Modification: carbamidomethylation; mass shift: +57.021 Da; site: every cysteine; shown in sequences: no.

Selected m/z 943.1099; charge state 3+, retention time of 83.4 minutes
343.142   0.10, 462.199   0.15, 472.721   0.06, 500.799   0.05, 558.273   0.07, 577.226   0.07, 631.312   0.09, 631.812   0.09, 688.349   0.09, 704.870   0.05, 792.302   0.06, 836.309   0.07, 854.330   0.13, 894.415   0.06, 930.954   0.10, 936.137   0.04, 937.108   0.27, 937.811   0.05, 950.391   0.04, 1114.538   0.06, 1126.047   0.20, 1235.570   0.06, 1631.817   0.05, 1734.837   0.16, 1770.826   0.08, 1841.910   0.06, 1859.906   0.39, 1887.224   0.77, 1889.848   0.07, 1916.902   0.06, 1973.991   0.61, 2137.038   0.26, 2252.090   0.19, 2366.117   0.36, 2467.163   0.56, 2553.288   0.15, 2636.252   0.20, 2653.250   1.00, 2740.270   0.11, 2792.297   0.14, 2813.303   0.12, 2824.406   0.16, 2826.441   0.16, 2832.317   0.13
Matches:
#1 SSWTDNYLQTQELFGITDDHELSK, probability 99%
PTMs: none | Theoretical neutral mass: 2826.2984 Da | Precursor mass error: +3.3 ppm | Share of listed intensity explained: 58% | Bonds covered: 11 of 23 | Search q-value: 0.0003
Fragment assignments:
| m/z | ion |
|---|---|
| 2653.250 | y22+ |
| 1973.991 | y17+ |
| 2467.163 | y21+ |
| 2366.117 | y20+ |
| 937.108 | precursor-H2O+++ |
| 2137.038 | y18+ |
| 2636.252 | y22-NH3+ |
| 1126.047 | y19++ |
| 462.199 | b4+ |
| 854.330 | b7+ |
| 2740.270 | y23+ |
| 930.954 | y16++ |
| 343.142 | b3-H2O+ |
| 631.812 | y11++ M+1 |
| 631.312 | y11++ |
| 577.226 | b5+ |
| 472.721 | y8++ |
| 1114.538 | y10+ |
| 950.391 | b8-NH3+ |

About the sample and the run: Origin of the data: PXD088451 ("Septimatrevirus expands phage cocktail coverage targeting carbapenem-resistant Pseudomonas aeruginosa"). Enzyme: trypsin. The measurements were made on timsTOF HT.